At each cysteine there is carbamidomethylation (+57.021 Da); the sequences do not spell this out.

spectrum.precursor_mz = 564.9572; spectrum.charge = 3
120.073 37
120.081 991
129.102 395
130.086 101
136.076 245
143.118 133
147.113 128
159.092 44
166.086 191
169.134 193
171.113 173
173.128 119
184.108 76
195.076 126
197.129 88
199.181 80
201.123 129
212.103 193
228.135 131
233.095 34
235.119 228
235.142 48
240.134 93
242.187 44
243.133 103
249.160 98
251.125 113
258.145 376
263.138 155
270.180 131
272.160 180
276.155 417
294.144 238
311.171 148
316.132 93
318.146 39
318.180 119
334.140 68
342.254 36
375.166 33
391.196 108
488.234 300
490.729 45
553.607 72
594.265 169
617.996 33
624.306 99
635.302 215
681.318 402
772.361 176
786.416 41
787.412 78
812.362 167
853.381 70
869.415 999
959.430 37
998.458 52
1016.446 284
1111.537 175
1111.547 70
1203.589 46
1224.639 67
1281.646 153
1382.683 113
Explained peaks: 147.113: y1, 276.155: y2, 488.234: y4, 635.302: y5, 772.361: y6, 869.415: y7, 998.458: y8, 1111.537: y9, 1281.646: y11, 1382.683: y12, 212.103: b2, 311.171: b3, 129.102: y1-H2O, 130.086: y1-NH3, 258.145: y2-H2O, 490.729: y8-H2O 2+, 195.076: b2-NH3, 294.144: b3-NH3, 184.108: a2, 143.118: GI-CO internal, 169.134: PV-CO internal, 171.113: GI internal, 173.128: VT-CO internal, 197.129: PV internal, 201.123: VT internal, 235.119: PH internal, 243.133: LE internal, 272.160: TGI internal, 594.265: PHFPD internal, 120.081: imm. F
Match: NPVTGILEPHFPDEK
Certainty: 99%
Molecular formula: C77H117N19O24 | Calculated monoisotopic mass: 1691.8519 Da | Error: -1.2 ppm | Share of listed intensity explained: 67% | Cleavages seen: 11 of 14 | From protein: Anoctamin (NEMVEDRAFT_v1g79192, A7REV0) | Protein positions: 363-377 | Residues whose order the peaks leave open: N1-P2, G5-I6, P12-D13

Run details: Source species: Nematostella vectensis. Proteins were proteolysed with trypsin. The instrument was Q Exactive. The peak lists were processed by MaxQuant, which moves fragments of known charge to their 1+ m/z.